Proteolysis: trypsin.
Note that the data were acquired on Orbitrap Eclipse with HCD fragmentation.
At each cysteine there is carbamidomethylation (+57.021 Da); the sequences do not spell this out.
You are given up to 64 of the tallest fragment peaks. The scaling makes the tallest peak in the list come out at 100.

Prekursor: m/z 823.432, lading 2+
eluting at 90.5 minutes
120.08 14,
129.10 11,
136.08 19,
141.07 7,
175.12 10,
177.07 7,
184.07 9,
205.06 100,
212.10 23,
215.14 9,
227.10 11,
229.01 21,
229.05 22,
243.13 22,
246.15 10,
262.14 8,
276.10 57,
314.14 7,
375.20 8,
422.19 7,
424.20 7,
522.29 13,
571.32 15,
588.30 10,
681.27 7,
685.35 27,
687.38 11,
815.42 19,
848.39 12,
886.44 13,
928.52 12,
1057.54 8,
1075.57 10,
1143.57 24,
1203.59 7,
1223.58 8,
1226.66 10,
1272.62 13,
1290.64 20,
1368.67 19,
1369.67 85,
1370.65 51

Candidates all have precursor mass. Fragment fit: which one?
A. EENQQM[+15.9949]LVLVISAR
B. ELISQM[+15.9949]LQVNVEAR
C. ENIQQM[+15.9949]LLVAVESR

B, namely ELISQM[+15.9949]LQVNVEAR. Ion matches (b and y): 2 for A, 11 for B and 1 for C.

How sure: near certain, 99%
Assignments: 175.12 y1, 246.15 y2, 375.20 y3, 588.30 y5, 687.38 y6, 815.42 y7, 928.52 y8, 1075.57 y9, 1290.64 y11, 243.13 b2, 571.32 b5, 1057.54 y9-H2O, 1272.62 y11-H2O, 215.14 a2